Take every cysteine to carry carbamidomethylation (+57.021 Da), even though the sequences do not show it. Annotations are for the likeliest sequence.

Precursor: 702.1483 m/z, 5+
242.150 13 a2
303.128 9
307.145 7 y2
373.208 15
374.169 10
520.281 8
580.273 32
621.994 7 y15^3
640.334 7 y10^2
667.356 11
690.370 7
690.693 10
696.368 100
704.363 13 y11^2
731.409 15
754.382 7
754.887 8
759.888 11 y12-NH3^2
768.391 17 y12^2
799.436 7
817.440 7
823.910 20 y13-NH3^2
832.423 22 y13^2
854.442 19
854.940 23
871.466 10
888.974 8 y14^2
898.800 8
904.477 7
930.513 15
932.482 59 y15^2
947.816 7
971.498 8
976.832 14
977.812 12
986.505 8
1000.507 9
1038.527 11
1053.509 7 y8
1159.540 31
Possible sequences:
1. (+42.01)-LNPETSTDCDARQISLQQQLIHVMEHICK, 90%
Modified residues: acetylation on the N-terminus; Molecular formula: C146H240N44O50S3; Cleavages seen: 8 of 28; Species: Homo sapiens; Order not shown by the fragments: L1-I14, H22-I27, C28-K29

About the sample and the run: Biological source: Homo sapiens. The sample: strain: U2OS; treatment: hydroxyurea; time: 24 h; extract: His10-SUMO-2 conjugate purification (denaturing). The method of fragmentation was HCD.